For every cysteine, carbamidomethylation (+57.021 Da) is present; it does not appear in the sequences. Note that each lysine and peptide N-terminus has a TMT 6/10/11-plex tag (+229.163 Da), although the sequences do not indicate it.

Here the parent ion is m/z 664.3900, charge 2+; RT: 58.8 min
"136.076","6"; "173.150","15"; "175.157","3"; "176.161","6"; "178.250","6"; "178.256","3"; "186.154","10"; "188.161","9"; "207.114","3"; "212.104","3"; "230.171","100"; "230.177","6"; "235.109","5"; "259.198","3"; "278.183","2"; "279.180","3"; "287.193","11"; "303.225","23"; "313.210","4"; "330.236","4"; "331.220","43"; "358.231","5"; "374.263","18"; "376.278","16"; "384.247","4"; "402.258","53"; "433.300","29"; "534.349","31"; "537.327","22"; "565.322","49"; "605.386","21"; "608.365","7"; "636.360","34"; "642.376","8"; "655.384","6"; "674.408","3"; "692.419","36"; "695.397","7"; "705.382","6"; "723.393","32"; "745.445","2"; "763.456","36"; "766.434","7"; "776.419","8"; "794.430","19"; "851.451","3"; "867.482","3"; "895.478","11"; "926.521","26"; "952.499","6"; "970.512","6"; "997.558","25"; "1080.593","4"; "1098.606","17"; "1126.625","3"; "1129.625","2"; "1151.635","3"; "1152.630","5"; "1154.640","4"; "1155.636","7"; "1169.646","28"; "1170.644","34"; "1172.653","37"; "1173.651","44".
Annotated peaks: 376.278 is y1 +K, 433.300 is y2 +G, 534.349 is y3 +T, 605.386 is y4 +A, 692.419 is y5 +S, 763.456 is y6 +A, 926.521 is y7 +Y, 997.558 is y8 +A, 331.220 is b1 +T, 402.258 is b2 +A, 565.322 is b3 +Y, 636.360 is b4 +A, 723.393 is b5 +S, 794.430 is b6 +A, 895.478 is b7 +T, 952.499 is b8 +G, 674.408 is y5-18, 745.445 is y6-18, 384.247 is b2-18, 705.382 is b5-18, 776.419 is b6-18, 303.225 is a1, 374.263 is a2, 537.327 is a3, 608.365 is a4, 695.397 is a5, 766.434 is a6, 867.482 is a7, 655.384 is precursor-18^2, 207.114 is internal AY-28, 235.109 is internal AY, 136.076 is Y immonium, 230.171 is intact tag
Top hit: TAYASATGK - 0.99
Modifications: only the fixed ones
Calculated monoisotopic mass: 1326.7549 Da
Error: +7.9 ppm
Explained intensity: 70%
Bond coverage: 8 of 8
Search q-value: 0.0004
From protein: DNA 3'-5' helicase (Dhaf_0641, B8FV60)
Residues: 429-437
Precursor neutral mass: 1326.765 Da
Residues the ladder does not order: none

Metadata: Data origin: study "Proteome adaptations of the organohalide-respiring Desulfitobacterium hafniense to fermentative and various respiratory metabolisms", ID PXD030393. The material is from Desulfitobacterium hafniense DCB-2. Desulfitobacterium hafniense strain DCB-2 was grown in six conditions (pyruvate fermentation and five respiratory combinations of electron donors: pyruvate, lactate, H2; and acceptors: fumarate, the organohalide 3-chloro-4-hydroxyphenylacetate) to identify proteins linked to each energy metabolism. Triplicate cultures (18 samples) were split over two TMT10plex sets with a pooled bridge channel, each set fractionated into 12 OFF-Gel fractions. Experimental condition: strain: DCB-2; material: cells; extract: OFF-Gel peptide fraction; fraction: 12. Protease for the digest: trypsin. Setup: Orbitrap Fusion Lumos, HCD.